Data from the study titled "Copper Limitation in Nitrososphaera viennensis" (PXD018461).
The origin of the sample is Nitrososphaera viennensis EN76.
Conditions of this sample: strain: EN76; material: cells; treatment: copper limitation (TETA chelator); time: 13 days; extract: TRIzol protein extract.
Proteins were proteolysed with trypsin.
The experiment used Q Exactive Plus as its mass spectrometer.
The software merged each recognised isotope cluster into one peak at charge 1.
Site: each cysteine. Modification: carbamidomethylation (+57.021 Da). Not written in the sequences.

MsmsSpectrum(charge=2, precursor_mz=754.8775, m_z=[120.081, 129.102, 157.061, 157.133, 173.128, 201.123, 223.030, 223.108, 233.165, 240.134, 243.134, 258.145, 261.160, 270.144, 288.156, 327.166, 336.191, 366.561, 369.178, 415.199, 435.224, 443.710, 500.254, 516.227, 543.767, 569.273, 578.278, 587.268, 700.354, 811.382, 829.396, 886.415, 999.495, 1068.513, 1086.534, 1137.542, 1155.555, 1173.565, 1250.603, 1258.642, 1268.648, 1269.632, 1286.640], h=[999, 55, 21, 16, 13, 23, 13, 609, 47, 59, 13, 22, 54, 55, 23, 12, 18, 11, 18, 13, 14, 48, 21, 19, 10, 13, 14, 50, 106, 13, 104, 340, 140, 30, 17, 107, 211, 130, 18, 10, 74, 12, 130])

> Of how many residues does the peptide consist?
A total of 14 residues.

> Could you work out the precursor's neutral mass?
1507.740 Da, from (m/z − 1.00728) × 2.

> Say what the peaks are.
y2	223.11
y3	336.19
b2	258.15
b4	516.23
b5	587.27
b6	700.35
b7	829.40
b7²⁺	415.20
b8	886.42
b8²⁺	443.71
b9	999.50
b9²⁺	500.25
b10	1086.53
b10²⁺	543.77
b11	1173.57
b12	1286.64
b2-H2O	240.13
b3-H2O	369.18
b7-H2O	811.38
b10-H2O	1068.51
b11-H2O	1155.56
b11-H2O²⁺	578.28
b12-H2O	1268.65
b12-NH3	1269.63
internal LS-CO	173.13
internal LS	201.12
internal LF-CO	233.17
internal LE	243.13
internal LF	261.16
internal LSS-H2O	270.14
internal LSS	288.16
internal SSLF	435.22
imm. F	120.08

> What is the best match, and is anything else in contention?
KEEEALEGLSSLFG 99%

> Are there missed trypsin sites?
1 missed, following K1.

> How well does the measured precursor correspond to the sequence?
By calculation the m/z is 754.8776, which means an error of -0.1 ppm.

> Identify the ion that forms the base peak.
m/z 120.081 corresponds to imm. F, i.e. the immonium ion of phenylalanine.

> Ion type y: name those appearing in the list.
y2 and y3.